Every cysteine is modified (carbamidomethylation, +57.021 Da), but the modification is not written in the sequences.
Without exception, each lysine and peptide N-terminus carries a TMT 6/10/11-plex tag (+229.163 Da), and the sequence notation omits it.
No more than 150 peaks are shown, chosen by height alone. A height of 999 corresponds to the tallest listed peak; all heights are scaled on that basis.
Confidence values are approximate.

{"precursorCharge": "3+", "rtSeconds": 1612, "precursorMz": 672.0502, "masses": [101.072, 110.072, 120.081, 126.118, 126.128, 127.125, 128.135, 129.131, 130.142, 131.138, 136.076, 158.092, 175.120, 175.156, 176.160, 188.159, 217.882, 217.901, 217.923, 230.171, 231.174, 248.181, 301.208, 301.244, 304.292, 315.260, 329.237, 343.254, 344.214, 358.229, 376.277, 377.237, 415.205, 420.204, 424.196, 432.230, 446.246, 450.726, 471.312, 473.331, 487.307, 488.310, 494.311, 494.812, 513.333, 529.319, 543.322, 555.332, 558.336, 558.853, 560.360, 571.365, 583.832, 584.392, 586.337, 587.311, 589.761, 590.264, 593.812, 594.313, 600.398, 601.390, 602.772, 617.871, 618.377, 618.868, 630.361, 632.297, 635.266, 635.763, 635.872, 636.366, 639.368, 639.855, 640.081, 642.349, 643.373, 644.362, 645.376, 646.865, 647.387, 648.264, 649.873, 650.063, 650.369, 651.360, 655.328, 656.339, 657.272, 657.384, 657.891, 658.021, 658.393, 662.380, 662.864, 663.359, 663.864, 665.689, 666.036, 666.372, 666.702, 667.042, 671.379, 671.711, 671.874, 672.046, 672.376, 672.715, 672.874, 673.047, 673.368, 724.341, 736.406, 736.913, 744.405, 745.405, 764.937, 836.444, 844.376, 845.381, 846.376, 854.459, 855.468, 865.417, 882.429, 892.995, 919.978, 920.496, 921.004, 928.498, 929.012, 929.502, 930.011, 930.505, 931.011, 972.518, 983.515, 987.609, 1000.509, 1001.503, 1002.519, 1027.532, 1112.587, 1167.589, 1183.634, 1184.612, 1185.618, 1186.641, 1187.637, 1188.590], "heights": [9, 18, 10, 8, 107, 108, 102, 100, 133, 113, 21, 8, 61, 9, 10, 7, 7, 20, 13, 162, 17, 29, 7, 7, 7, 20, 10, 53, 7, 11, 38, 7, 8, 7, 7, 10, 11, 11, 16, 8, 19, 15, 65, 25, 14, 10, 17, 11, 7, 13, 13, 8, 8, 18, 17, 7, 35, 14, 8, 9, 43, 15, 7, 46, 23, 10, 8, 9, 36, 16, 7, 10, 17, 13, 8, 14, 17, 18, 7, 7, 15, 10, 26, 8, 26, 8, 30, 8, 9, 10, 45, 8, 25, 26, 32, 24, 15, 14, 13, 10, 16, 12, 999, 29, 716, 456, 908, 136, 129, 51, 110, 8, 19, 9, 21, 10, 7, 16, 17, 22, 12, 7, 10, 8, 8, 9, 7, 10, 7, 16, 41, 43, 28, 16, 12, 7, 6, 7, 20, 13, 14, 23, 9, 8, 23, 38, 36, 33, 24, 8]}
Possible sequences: {"LGETNPADSKPGTIR": "confident"}
PTMs: only the fixed ones
Mass error: +1.4 ppm
Matched intensity: 44%
Bond coverage: 7 of 14
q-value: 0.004
Precursor neutral mass: 2013.129 Da
Termini: one end was not made by the enzyme
Annotated peaks: reporter 126.118, reporter 126.128, reporter 127.125, reporter 128.135, reporter 129.131, reporter 130.142, reporter 131.138, y1-NH3 158.092, y1 175.120, intact tag 230.171, intact tag iso1 231.174, a1 315.260, b1 343.254, y7++ 494.311, y7++ iso1 494.812, b3 529.319, y5 543.322, b4 630.361, y10++ 635.872, p-H2O+++ 666.036, p-H2O+++ iso1 666.372, p-H2O+++ iso2 666.702, p-H2O+++ iso3 667.042, p+++ 672.046, p+++ iso1 672.376, p+++ iso2 672.715, p+++ iso3 673.047, b10++ 736.406, b10++ iso1 736.913, b5 744.405, b5 iso1 745.405, y14++ 836.444, b13-NH3++ 855.468, b14++ 920.496, b14++ iso1 921.004, y7 987.609, b8 1027.532

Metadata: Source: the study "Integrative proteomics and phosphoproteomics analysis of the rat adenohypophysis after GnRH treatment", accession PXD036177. Sampled organism(s): Rattus norvegicus. Recorded for this sample: material: adenohypophysis; multiplexed conditions: negative control and GnRH (gonadorelin) treated. Protein digestion was performed with trypsin. Mass spectrometer: Q Exactive HF. Fragmentation method: HCD.